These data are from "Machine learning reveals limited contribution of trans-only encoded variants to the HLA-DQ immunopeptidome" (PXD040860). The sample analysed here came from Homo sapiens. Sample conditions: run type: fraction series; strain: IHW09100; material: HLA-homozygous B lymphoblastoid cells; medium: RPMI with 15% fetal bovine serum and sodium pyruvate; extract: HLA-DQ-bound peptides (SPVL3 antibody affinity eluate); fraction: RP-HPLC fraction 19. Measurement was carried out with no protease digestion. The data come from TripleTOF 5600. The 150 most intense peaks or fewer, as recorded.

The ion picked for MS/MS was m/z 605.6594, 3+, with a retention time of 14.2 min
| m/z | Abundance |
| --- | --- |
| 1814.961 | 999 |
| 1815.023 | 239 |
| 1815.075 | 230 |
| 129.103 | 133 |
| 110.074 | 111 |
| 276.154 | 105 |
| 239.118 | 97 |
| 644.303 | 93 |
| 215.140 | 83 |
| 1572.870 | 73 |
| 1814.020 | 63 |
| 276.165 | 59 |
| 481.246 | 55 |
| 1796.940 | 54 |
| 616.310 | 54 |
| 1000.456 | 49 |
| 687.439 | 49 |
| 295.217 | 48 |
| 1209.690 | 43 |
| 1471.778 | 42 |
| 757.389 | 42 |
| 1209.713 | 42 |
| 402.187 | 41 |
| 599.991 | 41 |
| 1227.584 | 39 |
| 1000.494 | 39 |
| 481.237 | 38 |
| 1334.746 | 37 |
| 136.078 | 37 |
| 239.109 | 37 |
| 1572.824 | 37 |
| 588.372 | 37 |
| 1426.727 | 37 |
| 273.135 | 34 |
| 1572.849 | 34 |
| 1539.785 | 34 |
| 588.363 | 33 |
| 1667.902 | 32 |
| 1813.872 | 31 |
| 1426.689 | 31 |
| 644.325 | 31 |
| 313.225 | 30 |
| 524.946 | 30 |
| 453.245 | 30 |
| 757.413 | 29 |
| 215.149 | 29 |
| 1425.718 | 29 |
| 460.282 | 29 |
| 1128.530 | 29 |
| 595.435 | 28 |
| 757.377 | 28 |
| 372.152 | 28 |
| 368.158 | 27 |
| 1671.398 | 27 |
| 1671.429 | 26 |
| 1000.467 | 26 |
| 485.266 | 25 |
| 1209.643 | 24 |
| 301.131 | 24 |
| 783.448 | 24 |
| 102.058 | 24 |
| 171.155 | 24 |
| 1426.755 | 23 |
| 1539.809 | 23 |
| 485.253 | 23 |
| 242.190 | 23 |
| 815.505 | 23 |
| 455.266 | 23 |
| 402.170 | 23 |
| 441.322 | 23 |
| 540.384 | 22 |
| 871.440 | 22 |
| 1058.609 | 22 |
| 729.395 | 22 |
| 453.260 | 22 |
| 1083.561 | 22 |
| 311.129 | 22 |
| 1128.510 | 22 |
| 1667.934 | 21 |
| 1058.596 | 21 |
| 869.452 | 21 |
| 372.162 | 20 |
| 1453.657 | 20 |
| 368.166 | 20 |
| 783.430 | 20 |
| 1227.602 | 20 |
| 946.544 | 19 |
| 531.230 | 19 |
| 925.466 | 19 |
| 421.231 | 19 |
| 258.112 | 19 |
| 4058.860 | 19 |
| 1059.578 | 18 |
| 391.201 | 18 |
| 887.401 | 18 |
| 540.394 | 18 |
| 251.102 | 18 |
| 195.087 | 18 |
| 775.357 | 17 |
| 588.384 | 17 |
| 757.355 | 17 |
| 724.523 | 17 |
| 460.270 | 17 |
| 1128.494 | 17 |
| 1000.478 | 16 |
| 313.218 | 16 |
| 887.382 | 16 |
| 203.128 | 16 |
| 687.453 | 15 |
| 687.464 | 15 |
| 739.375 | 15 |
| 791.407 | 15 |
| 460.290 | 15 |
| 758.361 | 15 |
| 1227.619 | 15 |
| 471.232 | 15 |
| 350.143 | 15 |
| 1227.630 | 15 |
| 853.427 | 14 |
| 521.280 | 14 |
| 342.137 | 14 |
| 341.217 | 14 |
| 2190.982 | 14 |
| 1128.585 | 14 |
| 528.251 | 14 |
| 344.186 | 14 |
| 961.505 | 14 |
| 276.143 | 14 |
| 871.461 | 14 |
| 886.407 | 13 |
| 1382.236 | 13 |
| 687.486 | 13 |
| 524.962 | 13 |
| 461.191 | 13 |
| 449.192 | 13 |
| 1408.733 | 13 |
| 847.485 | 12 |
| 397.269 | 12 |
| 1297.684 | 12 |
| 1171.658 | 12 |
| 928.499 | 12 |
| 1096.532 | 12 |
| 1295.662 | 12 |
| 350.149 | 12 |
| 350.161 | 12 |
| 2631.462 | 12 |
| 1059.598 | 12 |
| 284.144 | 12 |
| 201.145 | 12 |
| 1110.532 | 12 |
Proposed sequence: IETHYLNEQVKAIKE
ID confidence: 0.99
Mods: none
Chemical formula: C81H131N21O26
Theoretical neutral mass: 1813.9574 Da
Mass error: -0.6 ppm
Intensity explained: 45%
Bond coverage: 13 of 14
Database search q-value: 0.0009
Source protein: Ferritin heavy chain (FTH1, P02794)
Position in protein: 134-148
Species: Homo sapiens
Observed mass: 1813.956 Da
Peak identities:
  102.058 E immonium
  110.074 H immonium
  136.078 Y immonium
  215.140 a2
  276.154 y2
  313.225 internal KAI
  344.186 b3
  350.143 internal ETH-H2O
  368.158 internal ETH
  372.152 internal NEQ
  391.201 internal YLN
  402.170 internal THY
  441.322 internal KAIK
  453.245 a4
  460.282 y4
  481.237 b4
  485.266 internal EQVK
  521.280 y9-NH3^2
  524.946 y13^3
  528.251 internal HYLN
  588.372 y5
  599.991 precursor-NH3^3
  616.310 a5
  644.303 b5
  687.439 y6
  729.395 a6
  739.375 b6-H2O
  757.389 b6
  815.505 y7
  853.427 b7-H2O
  871.440 b7
  1000.467 b8
  1058.596 y9
  1059.598 y9 iso1
  1110.532 b9-H2O
  1128.530 b9
  1171.658 y10
  1227.602 b10
  1334.746 y11
  1408.733 b12-H2O
  1426.727 b12
  1471.778 y12
  1539.809 b13
  1572.849 y13
  1667.902 b14
  1814.961 precursor